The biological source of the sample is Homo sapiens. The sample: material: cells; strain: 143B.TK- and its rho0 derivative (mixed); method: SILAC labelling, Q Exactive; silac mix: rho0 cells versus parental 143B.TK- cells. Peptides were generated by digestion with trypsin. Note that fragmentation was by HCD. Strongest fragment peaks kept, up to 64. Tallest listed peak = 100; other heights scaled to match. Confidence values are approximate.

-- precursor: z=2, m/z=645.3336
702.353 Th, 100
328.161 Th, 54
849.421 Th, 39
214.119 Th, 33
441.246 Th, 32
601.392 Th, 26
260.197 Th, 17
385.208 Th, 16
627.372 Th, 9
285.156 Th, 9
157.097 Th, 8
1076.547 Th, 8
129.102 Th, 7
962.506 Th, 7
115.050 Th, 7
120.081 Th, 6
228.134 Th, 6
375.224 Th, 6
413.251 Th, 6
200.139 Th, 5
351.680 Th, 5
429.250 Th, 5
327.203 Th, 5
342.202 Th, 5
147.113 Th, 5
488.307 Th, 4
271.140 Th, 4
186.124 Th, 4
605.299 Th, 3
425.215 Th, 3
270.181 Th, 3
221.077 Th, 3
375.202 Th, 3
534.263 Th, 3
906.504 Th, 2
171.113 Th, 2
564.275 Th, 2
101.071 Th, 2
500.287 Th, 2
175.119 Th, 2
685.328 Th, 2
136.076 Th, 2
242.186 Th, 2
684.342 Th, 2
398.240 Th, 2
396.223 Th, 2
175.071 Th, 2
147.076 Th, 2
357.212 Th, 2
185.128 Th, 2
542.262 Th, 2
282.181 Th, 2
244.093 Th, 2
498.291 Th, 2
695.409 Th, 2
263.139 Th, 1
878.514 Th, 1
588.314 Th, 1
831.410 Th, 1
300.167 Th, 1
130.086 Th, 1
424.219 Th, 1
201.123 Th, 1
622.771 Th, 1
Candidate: [Carbamyl]-AVNLFPAGTNSR
Assignment confidence: 0.99
PTMs: carbamylation on the N-terminus
Monoisotopic mass: 1288.6524 Da
Mass error: +0.2 ppm
Protein match: DnaJ homolog subfamily C member 2 (DNAJC2, Q99543)
Location: 465-476
Taxon: Homo sapiens
Peak assignments: 175.12 y1 | 534.26 y5 | 605.30 y6 | 702.35 y7 | 351.68 y7++ | 849.42 y8 | 425.22 y8++ | 962.51 y9 | 1076.55 y10 | 115.05 b1 | 214.12 b2 | 328.16 b3 | 441.25 b4 | 588.31 b5 | 684.34 y7-H2O | 685.33 y7-NH3 | 831.41 y8-H2O | 424.22 b4-NH3 | 186.12 a2 | 300.17 a3 | 413.25 a4 | 200.14 int(NL-CO) | 228.13 int(NL) | 327.20 int(VNL) | 375.20 int(NLF) | 429.25 int(LFPA) | 120.08 immonium F